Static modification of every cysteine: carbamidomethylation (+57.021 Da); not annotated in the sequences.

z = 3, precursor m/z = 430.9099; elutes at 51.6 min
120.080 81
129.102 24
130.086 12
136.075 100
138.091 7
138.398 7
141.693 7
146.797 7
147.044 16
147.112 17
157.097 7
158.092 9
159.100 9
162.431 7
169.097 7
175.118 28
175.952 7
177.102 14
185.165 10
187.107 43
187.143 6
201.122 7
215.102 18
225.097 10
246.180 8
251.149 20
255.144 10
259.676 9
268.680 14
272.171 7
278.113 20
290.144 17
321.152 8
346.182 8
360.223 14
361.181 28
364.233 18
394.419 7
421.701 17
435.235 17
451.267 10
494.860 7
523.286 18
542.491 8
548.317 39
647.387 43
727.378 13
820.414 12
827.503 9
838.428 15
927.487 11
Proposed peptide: LIHSIGFYNVK
How sure: 99%
Bond coverage: 7 of 10
From protein: Endonuclease III (nth, A0A060HPN5)
Position in protein: 89-99
Order taken from the database: L1-H3, G6-F7
Fragment ions: 120.08 imm F, 129.10 y1-H2O, 130.09 y1-NH3, 136.08 imm Y, 147.11 y1, 246.18 y2, 360.22 y3, 364.23 b3, 451.27 b4, 523.29 y4, 727.38 y6, 927.49 y8

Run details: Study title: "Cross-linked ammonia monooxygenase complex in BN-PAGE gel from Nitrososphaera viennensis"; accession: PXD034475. The origin of the sample is Nitrososphaera viennensis EN76. Conditions of this sample: strain: EN76; material: membrane protein complex (ammonia monooxygenase band); treatment: DSSO cross-linking; medium: freshwater medium with ammonium chloride and pyruvate, continuous culture; extract: DDM membrane extract, BN-PAGE band 7. Protein digestion was performed with trypsin. Precursors were fragmented using HCD; instrument: Q Exactive HF.